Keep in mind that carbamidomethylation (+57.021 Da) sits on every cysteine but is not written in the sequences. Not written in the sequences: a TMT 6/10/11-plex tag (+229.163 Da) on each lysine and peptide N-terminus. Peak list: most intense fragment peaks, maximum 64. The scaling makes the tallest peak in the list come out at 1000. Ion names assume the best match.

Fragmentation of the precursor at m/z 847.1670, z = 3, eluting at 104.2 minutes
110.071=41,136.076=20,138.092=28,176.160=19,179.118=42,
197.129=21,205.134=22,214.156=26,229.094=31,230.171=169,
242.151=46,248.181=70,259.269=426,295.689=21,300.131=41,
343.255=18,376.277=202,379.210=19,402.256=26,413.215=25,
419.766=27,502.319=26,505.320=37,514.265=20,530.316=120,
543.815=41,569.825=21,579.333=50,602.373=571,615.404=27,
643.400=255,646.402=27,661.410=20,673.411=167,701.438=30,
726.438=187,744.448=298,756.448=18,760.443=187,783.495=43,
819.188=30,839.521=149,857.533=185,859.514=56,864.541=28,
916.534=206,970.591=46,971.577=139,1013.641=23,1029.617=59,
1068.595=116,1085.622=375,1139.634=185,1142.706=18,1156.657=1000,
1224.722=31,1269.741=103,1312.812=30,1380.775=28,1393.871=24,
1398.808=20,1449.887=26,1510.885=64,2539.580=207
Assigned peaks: int. QI-CO 214.156, int. NN 229.094, intact tag 230.171, int. QI 242.151, int. NNA 300.131, y1 376.277, b2 402.256, int. LNNA 413.215, a3 502.319, y2 505.320, b3 530.316, y3 602.373, a4 615.404, b4 643.400, y4 673.411, b5-H2O 726.438, b5 744.448, y5 760.443, b6-H2O 839.521, b6 857.533, y6 859.514, y7 916.534, b7 971.577, y8 1029.617, b8-NH3 1068.595, b8 1085.622, b9-NH3 1139.634, y9 1142.706, b9 1156.657, b10 1269.741, b11-NH3 1380.775, b12 1510.885
Best match: ATQITLNNALQLIGVSAPEK (prob. 0.99)
Modifications: only the fixed ones
Chemical formula: C107[13C]8H197N27[15N]2O34
Explained intensity: 77%
Cleavages seen: 18 of 19
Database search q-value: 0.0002
Taxon: Bacillus subtilis
Residues the ladder does not order: A1-T2

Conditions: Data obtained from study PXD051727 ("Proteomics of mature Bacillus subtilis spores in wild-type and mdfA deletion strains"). The biological source of the sample is Bacillus subtilis PY79. Conditions of this sample: strain: PY79; material: mature spores; extract: high pH reversed-phase peptide fraction; fraction: 7. The proteins were cleaved with trypsin. Acquisition was done on Orbitrap Fusion.